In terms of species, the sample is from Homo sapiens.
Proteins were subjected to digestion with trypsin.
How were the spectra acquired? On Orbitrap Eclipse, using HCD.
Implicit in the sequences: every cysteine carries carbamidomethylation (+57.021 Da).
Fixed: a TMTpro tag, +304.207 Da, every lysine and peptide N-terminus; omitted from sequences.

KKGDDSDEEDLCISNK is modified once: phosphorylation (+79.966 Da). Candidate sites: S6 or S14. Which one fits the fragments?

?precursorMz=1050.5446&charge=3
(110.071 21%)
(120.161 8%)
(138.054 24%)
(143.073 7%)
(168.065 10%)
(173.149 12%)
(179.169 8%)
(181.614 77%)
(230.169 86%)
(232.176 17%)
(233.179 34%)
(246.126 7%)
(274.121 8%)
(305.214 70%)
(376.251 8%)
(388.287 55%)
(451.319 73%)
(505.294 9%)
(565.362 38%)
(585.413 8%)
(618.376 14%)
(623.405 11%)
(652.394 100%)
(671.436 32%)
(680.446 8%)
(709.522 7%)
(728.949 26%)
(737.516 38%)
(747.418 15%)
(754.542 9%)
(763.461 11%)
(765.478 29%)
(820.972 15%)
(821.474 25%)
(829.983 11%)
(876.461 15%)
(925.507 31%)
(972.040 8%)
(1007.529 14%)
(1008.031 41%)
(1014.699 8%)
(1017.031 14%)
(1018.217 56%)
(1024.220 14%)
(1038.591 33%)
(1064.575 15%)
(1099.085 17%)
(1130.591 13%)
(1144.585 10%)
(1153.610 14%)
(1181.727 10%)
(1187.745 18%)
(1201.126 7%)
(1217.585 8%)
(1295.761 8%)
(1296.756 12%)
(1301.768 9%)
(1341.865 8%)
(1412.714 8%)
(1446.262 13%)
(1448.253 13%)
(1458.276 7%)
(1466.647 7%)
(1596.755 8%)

Modification at S6 explains y3+ at 652.394, y5+ at 925.507 and y6+ at 1038.591; modification at S14 does not. The modification is located at S6, i.e. KKGDDS(ph)DEEDLCISNK.

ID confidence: very strong, 99%
Annotated peaks: 451.319 (y1+) | 565.362 (y2+) | 652.394 (y3+) | 765.478 (y4+) | 925.507 (y5+) | 1038.591 (y6+) | 1153.610 (y7+) | 737.516 (b1+) | 585.413 (b2++) | 1341.865 (b4+) | 671.436 (b4++) | 728.949 (b5++) | 763.461 (b6-H3PO4++) | 820.972 (b7-H3PO4++) | 1007.529 (b10-H3PO4++) | 709.522 (a1+) | 305.214 (intact tag) | 821.474 (b7-H3PO4++ isotope)